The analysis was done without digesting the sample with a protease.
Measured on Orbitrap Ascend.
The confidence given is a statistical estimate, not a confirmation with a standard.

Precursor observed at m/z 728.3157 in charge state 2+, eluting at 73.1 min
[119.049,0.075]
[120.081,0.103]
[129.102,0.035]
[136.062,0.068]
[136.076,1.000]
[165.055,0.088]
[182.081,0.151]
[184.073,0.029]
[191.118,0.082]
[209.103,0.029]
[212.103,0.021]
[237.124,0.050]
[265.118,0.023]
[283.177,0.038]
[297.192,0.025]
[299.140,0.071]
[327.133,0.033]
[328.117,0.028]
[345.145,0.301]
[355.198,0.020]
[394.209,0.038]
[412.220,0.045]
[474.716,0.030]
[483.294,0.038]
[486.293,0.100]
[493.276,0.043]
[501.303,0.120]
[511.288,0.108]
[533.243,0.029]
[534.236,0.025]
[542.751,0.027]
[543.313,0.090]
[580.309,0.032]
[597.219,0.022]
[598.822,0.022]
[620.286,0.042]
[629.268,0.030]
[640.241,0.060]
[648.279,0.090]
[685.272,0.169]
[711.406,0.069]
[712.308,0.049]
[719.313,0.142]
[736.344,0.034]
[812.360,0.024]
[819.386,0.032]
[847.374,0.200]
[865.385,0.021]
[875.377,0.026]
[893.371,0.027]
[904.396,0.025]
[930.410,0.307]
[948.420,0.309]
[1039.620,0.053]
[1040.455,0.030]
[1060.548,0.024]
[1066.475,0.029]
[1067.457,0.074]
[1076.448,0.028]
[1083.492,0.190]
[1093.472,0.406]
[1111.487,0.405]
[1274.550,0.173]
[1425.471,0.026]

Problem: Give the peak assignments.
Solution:
m/z 136.08: Y immonium
m/z 1093.47: b9-H2O
m/z 1111.49: b9
m/z 948.42: b8
m/z 930.41: b8-H2O
m/z 345.15: y2
m/z 847.37: b7
m/z 1083.49: a9
m/z 1274.55: b10
m/z 182.08: y1
m/z 719.31: b6
m/z 120.08: F immonium
m/z 648.28: b5
m/z 191.12: a2
m/z 237.12: int(TY-CO)
m/z 620.29: a5
m/z 327.13: y2-H2O
m/z 474.72: b8++
m/z 629.27: b10-NH3++
m/z 209.10: int(HA)
m/z 265.12: int(TY)

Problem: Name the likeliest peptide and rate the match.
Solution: AFYEHAQTYYY (prob. 99%)